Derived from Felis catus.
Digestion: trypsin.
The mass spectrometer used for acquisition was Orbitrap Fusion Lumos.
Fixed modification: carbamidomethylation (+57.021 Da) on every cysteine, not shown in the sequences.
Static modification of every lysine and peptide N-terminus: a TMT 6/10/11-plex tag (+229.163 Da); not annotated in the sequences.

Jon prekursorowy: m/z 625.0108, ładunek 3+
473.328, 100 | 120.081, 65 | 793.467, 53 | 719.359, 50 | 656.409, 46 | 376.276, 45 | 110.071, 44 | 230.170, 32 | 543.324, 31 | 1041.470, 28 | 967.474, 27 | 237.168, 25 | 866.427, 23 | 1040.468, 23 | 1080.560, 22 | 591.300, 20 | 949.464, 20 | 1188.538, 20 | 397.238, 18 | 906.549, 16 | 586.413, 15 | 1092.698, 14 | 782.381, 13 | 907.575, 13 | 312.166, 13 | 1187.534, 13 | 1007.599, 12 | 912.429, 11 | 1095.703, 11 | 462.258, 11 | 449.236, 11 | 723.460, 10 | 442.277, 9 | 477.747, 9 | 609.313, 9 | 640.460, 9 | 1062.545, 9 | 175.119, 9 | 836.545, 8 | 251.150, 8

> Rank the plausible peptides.
* TMEQFTIHLTIGPR	secure

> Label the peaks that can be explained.
110.071,imm(H)
120.081,imm(F)
175.119,y1
230.170,whole tag
251.150,internal-IH
312.166,y3-NH3
397.238,y7^2
442.277,y4
462.258,b2
543.324,y5
591.300,b3
609.313,b8^2
656.409,y6
719.359,b4
793.467,y7
866.427,b5
906.549,y8
949.464,b6-H2O
967.474,b6
1007.599,y9
1062.545,b7-H2O
1080.560,b7

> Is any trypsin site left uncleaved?
No site was missed.

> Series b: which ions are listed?
b2, b3, b4, b5, b6, b7 and b8.